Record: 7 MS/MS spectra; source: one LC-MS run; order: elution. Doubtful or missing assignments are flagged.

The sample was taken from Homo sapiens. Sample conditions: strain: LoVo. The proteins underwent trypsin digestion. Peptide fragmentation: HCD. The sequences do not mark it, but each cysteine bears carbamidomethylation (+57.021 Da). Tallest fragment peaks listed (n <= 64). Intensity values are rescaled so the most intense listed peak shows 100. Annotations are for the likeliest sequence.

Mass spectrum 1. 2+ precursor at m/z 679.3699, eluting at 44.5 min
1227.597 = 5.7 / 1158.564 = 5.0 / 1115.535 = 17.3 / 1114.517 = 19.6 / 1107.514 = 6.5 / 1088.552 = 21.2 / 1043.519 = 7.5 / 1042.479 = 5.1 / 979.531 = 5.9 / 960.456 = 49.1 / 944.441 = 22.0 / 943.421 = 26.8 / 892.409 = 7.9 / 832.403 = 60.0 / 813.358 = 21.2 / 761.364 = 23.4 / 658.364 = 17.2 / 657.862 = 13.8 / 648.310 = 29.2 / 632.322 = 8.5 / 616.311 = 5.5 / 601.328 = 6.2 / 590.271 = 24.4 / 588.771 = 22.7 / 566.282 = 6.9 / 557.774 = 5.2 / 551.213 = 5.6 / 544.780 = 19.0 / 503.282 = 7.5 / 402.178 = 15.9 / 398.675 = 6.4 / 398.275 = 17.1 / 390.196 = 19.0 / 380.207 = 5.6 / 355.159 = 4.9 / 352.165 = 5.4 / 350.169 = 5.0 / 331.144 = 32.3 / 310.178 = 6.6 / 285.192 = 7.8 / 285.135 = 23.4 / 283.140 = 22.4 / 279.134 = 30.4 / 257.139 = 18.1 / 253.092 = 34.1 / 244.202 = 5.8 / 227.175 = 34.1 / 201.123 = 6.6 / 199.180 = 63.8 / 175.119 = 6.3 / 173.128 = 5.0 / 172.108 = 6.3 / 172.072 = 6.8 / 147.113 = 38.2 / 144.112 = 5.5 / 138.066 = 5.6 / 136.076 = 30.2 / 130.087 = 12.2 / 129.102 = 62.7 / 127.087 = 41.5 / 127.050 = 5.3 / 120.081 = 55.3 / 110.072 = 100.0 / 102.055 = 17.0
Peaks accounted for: 147.113 y1 +K; 390.196 y3 +NE; 503.282 y4 +L; 632.322 y5 +E; 761.364 y6 +E; 832.403 y7 +A; 960.456 y8 +Q; 1088.552 y9 +K; 544.780 y9^2+; 601.328 y10^2+ +L; 398.275 b3 +[+43.0058]-ILK; 130.087 y1-NH3; 129.102 a1; 102.055 E immonium
Leading candidate: [+43.0058]-ILKQAEELNEK
Estimated confidence: 99%
Molecular formula: C58H100N16O21 | Calculated mass: 1356.7249 Da | Error: +0.3 ppm | Matched intensity: 29% | Order not fixed by the main ion series: N9-E10

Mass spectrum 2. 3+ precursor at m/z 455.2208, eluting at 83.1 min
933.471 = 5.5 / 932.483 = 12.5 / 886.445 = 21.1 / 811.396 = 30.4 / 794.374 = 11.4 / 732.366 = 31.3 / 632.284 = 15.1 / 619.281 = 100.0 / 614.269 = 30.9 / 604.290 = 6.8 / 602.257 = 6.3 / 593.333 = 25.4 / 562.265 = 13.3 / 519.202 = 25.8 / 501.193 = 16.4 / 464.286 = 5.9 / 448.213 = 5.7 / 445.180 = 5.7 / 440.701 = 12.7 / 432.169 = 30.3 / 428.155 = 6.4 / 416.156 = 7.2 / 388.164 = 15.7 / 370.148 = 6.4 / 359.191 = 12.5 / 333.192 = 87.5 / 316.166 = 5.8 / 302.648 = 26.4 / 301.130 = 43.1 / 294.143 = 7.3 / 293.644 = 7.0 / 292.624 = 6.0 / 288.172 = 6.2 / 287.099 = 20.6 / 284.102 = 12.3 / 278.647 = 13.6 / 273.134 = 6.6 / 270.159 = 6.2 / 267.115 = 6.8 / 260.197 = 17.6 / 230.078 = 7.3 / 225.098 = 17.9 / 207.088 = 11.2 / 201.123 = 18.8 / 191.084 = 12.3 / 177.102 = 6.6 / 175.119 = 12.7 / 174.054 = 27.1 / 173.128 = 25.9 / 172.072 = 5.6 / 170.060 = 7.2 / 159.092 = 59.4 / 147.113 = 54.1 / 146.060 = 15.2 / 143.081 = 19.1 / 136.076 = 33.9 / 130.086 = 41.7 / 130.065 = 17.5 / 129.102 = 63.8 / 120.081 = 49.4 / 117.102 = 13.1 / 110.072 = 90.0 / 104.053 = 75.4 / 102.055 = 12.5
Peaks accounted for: 147.113 y1 +K; 333.192 y2 +W; 562.265 y4 +ND; 619.281 y5 +G; 732.366 y6 +L; 932.483 y8 +SL; 432.169 b3 +MYH; 519.202 b4 +S; 632.284 b5 +L; 129.102 y1-H2O; 130.086 y1-NH3; 316.166 y2-NH3; 602.257 y5-NH3; 501.193 b4-H2O; 614.269 b5-H2O; 267.115 a2; 604.290 a5; 172.072 int(GN); 173.128 int(SL-CO); 201.123 int(SL); 207.088 int(HS-H2O); 225.098 int(HS); 230.078 int(ND); 273.134 int(YH-CO); 287.099 int(GND); 301.130 int(YH); 370.148 int(YHS-H2O); 388.164 int(YHS); 416.156 int(NDW); 104.053 M immonium; 110.072 H immonium; 136.076 Y immonium; 159.092 W immonium
Leading candidate: MYHSLLGNDWK
Estimated confidence: 99%
Molecular formula: C62H90N16O17S | Calculated mass: 1362.6391 Da | Error: +1.1 ppm | Matched intensity: 69% | Order not fixed by the main ion series: M1-H3, N8-D9

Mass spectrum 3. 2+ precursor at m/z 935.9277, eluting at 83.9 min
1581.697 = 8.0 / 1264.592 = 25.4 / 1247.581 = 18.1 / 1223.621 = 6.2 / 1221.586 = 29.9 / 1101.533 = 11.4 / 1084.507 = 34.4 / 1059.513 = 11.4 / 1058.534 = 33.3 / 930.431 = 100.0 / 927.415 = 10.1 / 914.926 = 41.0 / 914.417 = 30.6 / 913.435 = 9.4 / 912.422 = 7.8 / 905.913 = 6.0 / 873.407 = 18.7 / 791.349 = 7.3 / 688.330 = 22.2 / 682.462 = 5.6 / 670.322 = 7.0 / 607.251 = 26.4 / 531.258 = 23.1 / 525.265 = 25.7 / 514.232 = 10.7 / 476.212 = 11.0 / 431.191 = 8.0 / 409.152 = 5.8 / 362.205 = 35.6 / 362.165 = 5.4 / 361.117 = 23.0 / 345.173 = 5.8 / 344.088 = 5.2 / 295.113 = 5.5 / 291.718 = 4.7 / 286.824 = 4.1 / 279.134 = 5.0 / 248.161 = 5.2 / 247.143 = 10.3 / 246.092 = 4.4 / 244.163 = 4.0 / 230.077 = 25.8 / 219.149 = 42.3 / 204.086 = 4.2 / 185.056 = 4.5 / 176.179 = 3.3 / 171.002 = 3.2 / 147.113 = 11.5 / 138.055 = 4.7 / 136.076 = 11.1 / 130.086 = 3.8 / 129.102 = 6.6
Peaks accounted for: 147.113 y1 +K; 248.161 y2 +T; 362.205 y3 +N; 525.265 y4 +Y; 688.330 y5 +Y; 873.407 y7 +GQ; 930.431 y8 +G; 1058.534 y9 +K; 1221.586 y10 +Y; 1581.697 y13 +DNM; 791.349 y13^2+; 129.102 y1-H2O; 130.086 y1-NH3; 345.173 y3-NH3; 670.322 y5-H2O; 912.422 y8-H2O; 927.415 p-NH3^2+; 230.077 int(DN); 246.092 int(NM); 295.113 int(MY); 361.117 int(DNM); 409.152 int(NMY); 136.076 Y immonium
Leading candidate: [+43.0058]-FVDNMYKGGQYYNTK
Estimated confidence: 55%
Other contenders: FVDNMYK[+43.0058]GGQYYNTK, probability 40%
The doubt is over which residue is modified.

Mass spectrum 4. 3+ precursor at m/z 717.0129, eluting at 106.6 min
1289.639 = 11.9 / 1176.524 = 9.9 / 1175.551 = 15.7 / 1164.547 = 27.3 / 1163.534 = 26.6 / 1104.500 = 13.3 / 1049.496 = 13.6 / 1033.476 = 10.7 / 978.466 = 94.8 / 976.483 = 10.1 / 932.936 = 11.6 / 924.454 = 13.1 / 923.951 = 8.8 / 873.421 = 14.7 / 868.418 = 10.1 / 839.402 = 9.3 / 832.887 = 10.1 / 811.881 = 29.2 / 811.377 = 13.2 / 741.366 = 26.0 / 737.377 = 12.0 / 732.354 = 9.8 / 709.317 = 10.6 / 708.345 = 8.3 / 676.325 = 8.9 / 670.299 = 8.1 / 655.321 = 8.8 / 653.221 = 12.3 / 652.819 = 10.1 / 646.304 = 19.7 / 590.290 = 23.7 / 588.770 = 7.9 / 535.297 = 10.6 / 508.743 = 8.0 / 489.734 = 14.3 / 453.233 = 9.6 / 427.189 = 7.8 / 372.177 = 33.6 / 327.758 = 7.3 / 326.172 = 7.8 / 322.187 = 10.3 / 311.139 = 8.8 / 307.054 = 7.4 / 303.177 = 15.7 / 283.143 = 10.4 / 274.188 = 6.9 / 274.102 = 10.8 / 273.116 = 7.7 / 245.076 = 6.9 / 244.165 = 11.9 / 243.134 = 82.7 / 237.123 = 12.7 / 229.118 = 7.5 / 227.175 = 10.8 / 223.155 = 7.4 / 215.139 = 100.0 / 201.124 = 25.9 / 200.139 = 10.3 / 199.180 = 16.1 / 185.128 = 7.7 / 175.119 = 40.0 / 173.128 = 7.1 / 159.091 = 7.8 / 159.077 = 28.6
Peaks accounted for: 175.119 y1 +R; 322.187 y2 +F; 453.233 y3 +M; 590.290 y4 +H; 978.466 y7 +PYQ; 489.734 y7^2+; 1049.496 y8 +A; 1163.534 y9 +N; 811.377 y13^2+; 372.177 int(EEL); 1164.547 y9 isotope
Leading candidate: [+43.0058]-LEELSDQKNAPYQHMFR
Estimated confidence: 75%
Other contenders: LEELSDQK[+43.0058]NAPYQHMFR, probability 25%
The doubt is over which residue is modified.

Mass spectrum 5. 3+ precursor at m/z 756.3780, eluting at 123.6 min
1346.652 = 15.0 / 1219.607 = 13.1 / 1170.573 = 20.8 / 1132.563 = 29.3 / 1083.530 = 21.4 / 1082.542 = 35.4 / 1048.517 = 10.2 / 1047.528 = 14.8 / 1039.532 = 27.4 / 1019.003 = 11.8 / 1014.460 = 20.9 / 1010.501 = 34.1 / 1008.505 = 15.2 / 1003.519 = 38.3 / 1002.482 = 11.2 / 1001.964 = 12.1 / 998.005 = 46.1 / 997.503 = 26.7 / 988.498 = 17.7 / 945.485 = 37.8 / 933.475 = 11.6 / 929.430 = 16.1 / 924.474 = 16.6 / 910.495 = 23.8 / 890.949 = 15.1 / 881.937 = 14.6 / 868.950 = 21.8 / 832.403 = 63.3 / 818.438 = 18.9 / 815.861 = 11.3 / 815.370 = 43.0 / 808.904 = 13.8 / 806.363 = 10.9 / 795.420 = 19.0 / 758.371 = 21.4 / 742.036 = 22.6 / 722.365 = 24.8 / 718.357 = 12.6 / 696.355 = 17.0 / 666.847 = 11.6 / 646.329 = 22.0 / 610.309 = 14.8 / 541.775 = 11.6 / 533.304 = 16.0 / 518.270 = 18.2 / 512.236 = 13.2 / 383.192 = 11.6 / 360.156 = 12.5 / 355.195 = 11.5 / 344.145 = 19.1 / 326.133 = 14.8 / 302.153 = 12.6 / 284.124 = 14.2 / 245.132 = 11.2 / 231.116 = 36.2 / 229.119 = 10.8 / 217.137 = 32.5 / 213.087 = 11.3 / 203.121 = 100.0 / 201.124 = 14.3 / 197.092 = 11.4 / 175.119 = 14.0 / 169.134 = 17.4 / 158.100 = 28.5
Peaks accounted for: 175.119 y1 +R; 518.270 y4 +SQQ; 646.329 y5 +Q; 832.403 y6 +W; 945.485 y7 +I; 1082.542 y8 +H; 541.775 y8^2+; 1219.607 y9 +H; 610.309 y9^2+; 666.847 y10^2+ +L; 795.420 y12^2+ +KE; 868.950 y13^2+ +F; 997.503 y15^2+ +EQ; 1048.517 b8; 718.357 b11^2+ +HHI; 815.370 y6-NH3; 722.365 y11-H2O^2+; 924.474 y14-NH3^2+; 988.498 y15-H2O^2+; 998.005 y15^2+ isotope
Leading candidate: [+43.0058]-MVEQFKELHHIWQSQQR
Estimated confidence: 98%
Molecular formula: C100H151N31O28S | Calculated mass: 2266.1066 Da | Error: +2.5 ppm | Matched intensity: 36% | Order not fixed by the main ion series: M1-V2, E3-Q4, K6-E7, S14-Q16

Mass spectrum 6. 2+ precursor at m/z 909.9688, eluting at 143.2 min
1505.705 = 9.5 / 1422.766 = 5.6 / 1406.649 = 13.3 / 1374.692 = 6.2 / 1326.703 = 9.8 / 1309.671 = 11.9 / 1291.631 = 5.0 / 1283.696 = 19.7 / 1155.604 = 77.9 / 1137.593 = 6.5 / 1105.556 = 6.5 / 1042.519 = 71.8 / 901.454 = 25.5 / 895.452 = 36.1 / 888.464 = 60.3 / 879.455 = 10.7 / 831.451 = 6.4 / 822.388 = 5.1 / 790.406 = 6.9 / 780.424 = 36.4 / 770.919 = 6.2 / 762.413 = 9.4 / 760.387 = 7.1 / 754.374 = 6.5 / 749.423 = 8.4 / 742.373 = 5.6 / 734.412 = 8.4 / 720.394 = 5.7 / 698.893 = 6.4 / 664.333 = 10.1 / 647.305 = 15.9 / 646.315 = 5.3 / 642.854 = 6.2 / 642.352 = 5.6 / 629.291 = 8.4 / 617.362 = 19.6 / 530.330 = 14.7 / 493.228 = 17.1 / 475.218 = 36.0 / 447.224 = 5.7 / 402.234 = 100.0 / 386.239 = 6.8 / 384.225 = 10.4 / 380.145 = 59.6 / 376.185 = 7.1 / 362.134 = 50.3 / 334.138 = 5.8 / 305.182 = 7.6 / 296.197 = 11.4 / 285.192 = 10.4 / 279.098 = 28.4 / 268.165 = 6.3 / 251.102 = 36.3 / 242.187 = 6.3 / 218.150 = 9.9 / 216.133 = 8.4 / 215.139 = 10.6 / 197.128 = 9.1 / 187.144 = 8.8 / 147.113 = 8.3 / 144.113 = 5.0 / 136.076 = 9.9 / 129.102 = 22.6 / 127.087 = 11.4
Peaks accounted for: 147.113 y1 +K; 218.150 y2 +A; 305.182 y3 +S; 402.234 y4 +P; 530.330 y5 +K; 617.362 y6 +S; 780.424 y7 +Y; 895.452 y8 +D; 1042.519 y9 +F; 1155.604 y10 +L; 1326.703 y11 +K[+43.0058]; 720.394 y12^2+ +L; 770.919 y13^2+ +T; 279.098 b2 +DY; 380.145 b3 +T; 493.228 b4 +L; 664.333 b5 +K[+43.0058]; 129.102 y1-H2O; 384.225 y4-H2O; 762.413 y7-H2O; 1137.593 y10-H2O; 1309.671 y11-NH3; 1422.766 y12-NH3; 362.134 b3-H2O; 475.218 b4-H2O; 646.315 b5-H2O; 647.305 b5-NH3; 760.387 b6-NH3; 251.102 a2; 901.454 p-NH3^2+; 187.144 int(TL-CO); 197.128 int(TL-H2O); 215.139 int(TL); 216.133 int(SK); 285.192 int(LK[+43.0058]); 376.185 int(LFD); 386.239 int(TLK[+43.0058]); 136.076 Y immonium
Leading candidate: DYTLK[+43.0058]LFDYSKPSAK
Estimated confidence: 99%
Molecular formula: C84H127N19O26 | Calculated mass: 1817.9200 Da | Error: +1.7 ppm | Matched intensity: 76% | Order not fixed by the main ion series: D1-Y2

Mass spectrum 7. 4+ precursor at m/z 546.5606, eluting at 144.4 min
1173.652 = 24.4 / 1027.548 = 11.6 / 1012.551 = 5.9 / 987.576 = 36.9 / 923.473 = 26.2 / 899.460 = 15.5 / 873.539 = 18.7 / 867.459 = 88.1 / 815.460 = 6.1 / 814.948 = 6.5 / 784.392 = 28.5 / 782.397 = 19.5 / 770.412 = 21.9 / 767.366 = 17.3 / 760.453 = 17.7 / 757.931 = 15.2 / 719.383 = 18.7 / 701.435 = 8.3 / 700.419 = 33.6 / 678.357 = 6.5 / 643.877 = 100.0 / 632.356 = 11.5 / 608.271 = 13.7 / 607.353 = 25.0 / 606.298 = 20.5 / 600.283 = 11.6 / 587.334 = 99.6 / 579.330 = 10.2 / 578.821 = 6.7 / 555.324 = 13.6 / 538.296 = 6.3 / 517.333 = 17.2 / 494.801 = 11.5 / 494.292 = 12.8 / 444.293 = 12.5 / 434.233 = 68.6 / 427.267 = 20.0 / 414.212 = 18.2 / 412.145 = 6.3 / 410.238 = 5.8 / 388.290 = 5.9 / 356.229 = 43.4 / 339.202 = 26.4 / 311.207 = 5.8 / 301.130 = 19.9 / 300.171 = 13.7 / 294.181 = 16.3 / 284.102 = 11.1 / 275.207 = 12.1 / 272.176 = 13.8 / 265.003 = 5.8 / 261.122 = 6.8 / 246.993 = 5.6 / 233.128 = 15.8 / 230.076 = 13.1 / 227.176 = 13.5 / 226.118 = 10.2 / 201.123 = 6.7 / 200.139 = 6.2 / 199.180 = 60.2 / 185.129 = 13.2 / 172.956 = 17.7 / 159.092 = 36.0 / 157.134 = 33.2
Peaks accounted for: 275.207 y2 +KK; 388.290 y3 +L; 517.333 y4 +E; 632.356 y5 +D; 760.453 y6 +K; 873.539 y7 +I; 987.576 y8 +N; 494.292 y8^2+; 1173.652 y9 +W; 587.334 y9^2+; 643.877 y10^2+ +I; 700.419 y11^2+ +L; 757.931 y12^2+ +D; 814.948 y13^2+ +N; 356.229 b3 +[+43.0058]-ALK; 427.267 b4 +A; 555.324 b5 +Q; 784.392 b7 +ND; 578.821 y9-NH3^2+; 339.202 b3-NH3; 410.238 b4-NH3; 538.296 b5-NH3; 767.366 b7-NH3; 200.139 a2; 199.180 int(LI-CO); 227.176 int(LI); 230.076 int(ND); 272.176 int(IW-CO); 300.171 int(IW); 301.130 int(WN); 414.212 int(IWN); 159.092 W immonium
Leading candidate: [+43.0058]-ALKAQNDLIWNIKDELKK
Estimated confidence: 99%
Molecular formula: C98H163N27O29 | Calculated mass: 2182.2110 Da | Error: +1.0 ppm | Matched intensity: 58% | Order not fixed by the main ion series: A1-K3